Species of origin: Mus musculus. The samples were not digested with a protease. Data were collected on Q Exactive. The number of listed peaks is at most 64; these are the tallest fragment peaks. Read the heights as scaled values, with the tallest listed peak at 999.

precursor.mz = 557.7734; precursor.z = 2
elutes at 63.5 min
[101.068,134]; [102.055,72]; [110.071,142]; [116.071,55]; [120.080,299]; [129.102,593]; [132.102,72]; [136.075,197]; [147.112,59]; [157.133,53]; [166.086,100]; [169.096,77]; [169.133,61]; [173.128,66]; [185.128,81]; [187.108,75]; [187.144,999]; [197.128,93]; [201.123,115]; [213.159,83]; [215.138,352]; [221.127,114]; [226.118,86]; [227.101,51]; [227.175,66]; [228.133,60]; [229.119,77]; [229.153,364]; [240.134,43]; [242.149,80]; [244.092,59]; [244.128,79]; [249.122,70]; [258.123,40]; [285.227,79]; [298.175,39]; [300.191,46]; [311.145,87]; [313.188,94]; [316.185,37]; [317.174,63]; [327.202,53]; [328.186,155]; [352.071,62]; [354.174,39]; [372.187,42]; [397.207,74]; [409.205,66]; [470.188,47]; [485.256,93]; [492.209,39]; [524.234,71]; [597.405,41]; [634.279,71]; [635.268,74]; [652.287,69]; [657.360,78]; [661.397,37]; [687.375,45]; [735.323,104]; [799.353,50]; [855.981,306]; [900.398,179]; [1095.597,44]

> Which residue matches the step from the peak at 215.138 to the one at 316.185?
The observed gap, 101.047, agrees with the residue mass of threonine (T), 101.048.

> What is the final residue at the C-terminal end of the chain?
Phenylalanine, written F.

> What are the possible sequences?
{"TITFQDKDF": "firm, 99%"}

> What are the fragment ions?
F immonium at 120.080; y1+ at 166.086; a2+ at 187.144; b2-H2O+ at 197.128; b2+ at 215.138; b3-H2O+ at 298.175; b3+ at 316.185; internal QDK at 372.187; y3+ at 409.205; internal TFQD at 492.209; y4+ at 524.234; y5-H2O+ at 634.279; y5-NH3+ at 635.268; y5+ at 652.287; y6+ at 799.353; y7+ at 900.398

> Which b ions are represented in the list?
b2 and b3.